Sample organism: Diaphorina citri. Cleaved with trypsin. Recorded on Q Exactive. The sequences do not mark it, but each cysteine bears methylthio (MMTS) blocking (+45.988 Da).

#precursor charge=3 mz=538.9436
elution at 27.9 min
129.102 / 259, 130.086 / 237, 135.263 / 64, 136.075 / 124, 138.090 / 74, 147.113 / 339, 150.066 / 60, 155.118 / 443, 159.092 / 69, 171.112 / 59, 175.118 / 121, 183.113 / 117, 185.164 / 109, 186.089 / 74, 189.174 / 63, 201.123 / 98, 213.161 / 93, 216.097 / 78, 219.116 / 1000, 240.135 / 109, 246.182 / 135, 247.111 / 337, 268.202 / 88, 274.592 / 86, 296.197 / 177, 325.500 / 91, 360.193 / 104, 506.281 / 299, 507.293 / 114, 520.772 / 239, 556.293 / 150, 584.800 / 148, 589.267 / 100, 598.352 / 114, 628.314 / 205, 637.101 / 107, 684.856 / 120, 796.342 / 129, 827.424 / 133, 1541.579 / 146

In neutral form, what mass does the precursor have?
The m/z less the proton mass (1.00728), all multiplied by 3, is 1613.809 Da.

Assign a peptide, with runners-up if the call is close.
- M[+15.9949]VLSGAGGVDHDTLVK [0.99]

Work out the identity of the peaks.
147.11	y1
246.18	y2
827.42	y7
520.77	y10(2+)
556.29	y11(2+)
584.80	y12(2+)
628.31	y13(2+)
684.86	y14(2+)
247.11	b2
360.19	b3
129.10	y1-H2O
130.09	y1-NH3
183.11	b2-CH4SO
296.20	b3-CH4SO
219.12	a2
185.16	int(VL-CO)
186.09	int(GAG)
201.12	int(LS)
213.16	int(VL)
216.10	int(SGA)